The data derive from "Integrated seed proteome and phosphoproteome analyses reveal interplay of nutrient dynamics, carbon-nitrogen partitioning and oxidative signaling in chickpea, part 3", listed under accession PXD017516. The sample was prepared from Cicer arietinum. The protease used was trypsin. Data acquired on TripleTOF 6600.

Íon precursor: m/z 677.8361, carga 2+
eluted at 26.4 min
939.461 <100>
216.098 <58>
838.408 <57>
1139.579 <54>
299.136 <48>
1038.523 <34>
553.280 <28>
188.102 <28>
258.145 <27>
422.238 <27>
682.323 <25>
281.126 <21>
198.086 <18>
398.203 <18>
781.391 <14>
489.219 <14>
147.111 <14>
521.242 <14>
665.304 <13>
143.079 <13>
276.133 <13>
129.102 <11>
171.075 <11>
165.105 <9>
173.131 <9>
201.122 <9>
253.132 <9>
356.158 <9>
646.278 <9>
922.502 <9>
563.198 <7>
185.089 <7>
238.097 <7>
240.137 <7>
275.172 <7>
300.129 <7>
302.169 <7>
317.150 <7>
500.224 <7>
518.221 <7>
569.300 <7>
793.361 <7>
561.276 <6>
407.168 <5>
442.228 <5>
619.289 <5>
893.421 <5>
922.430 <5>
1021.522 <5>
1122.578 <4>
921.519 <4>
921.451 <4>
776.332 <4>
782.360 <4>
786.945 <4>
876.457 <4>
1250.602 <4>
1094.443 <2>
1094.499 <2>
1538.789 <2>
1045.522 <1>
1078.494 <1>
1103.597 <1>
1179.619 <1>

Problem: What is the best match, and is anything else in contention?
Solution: {"NTTVTGVEMFQK": "almost certain, 99%"}

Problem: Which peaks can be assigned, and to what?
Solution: 129.10 (y1-H2O), 147.11 (y1), 188.10 (a2), 198.09 (b2-H2O), 201.12 (internal-TV), 216.10 (b2), 258.15 (y2-NH3), 275.17 (y2), 276.13 (internal-FQ), 299.14 (b3-H2O), 302.17 (internal-TTV), 317.15 (b3), 398.20 (b4-H2O), 422.24 (y3), 553.28 (y4), 665.30 (y5-NH3), 682.32 (y5), 781.39 (y6), 838.41 (y7), 921.45 (y8-H2O), 922.43 (y8-NH3), 939.46 (y8), 1038.52 (y9), 1139.58 (y10)

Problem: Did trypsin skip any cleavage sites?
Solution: Zero missed sites.

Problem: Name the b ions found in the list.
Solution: b2 and b3.

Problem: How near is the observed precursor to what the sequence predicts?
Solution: theoretical_mz=677.8372; error=-1.6 ppm.